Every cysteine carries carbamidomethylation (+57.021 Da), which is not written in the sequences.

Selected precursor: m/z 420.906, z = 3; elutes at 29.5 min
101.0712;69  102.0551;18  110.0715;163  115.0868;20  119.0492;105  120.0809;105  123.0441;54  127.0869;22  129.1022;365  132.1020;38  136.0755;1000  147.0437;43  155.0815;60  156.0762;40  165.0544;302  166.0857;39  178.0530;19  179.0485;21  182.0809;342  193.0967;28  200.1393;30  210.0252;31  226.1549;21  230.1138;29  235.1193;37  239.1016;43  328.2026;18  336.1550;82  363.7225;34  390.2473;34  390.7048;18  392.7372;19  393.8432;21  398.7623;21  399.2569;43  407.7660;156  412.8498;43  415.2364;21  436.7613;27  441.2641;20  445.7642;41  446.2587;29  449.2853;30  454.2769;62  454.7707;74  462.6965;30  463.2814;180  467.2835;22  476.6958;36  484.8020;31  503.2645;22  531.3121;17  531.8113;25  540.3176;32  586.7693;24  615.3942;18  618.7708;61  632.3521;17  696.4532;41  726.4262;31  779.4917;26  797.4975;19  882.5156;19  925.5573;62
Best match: AKVRIQTQPGY
Match confidence: 99%
Next best: -
Theoretical neutral mass: 1259.6986 Da; Matched intensity: 50%; Bond coverage: 6 of 10; Neutral mass: 1259.696 Da; Peptide ends: one end was not made by the enzyme; Order not shown by the fragments: A1-K2, V3-Q6
Peak identities:
101.07 → Q immonium
127.09 → internal PG-CO
136.08 → Y immonium
155.08 → internal PG
182.08 → y1
200.14 → b2
230.11 → internal QT
239.10 → y2
336.16 → y3
390.25 → b7-H2O²⁺
399.26 → b7²⁺
454.28 → b8-H2O²⁺
454.77 → b8-NH3²⁺
463.28 → b8²⁺
531.31 → b10-H2O²⁺
531.81 → b10-NH3²⁺
540.32 → b10²⁺
696.45 → b6
779.49 → b7-H2O
797.50 → b7
925.56 → b8

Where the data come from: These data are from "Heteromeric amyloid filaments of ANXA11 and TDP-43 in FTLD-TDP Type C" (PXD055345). The sample analysed here came from Homo sapiens. The protease used was chymotrypsin. Mass spectrometer Q Exactive Plus, fragmentation HCD.